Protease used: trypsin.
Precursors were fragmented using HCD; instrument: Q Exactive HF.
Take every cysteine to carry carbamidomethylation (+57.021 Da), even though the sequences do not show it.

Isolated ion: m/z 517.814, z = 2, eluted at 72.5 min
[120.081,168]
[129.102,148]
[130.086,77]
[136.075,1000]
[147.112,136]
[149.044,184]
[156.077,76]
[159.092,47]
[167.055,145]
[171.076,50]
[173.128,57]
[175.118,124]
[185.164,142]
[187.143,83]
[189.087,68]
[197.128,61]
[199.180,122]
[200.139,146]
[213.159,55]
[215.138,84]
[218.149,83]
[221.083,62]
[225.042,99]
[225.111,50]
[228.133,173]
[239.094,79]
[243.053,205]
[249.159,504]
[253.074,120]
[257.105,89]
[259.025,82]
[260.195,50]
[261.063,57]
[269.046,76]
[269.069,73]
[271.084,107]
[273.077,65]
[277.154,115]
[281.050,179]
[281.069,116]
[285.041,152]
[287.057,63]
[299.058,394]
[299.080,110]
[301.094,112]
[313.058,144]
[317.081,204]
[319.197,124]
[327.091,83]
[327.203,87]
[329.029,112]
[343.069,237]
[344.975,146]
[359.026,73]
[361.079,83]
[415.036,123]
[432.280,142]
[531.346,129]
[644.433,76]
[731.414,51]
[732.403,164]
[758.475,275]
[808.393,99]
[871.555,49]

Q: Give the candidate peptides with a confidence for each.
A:
#1 YLNIVLTAK (confidence 0.99)

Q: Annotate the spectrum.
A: 136.075: Y immonium | 249.159: a2 | 758.475: y7 | 129.102: y1-H2O | 200.139: y2-H2O | 432.280: y4 | 147.112: y1 | 531.346: y5 | 319.197: y3 | 277.154: b2 | 327.203: int(NIV) | 218.149: y2 | 130.086: y1-NH3 | 644.433: y6 | 871.555: y8

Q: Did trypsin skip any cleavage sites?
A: No missed cleavages.

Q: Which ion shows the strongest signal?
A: The signal at m/z 136.075 corresponds to Y immonium, namely the immonium ion of tyrosine.

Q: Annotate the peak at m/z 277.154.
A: The ion b2 gives the peak at m/z 277.154; it corresponds to the first 2 residues (YL), charge 1+.

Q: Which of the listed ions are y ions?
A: y1, y2, y3, y4, y5, y6, y7 and y8.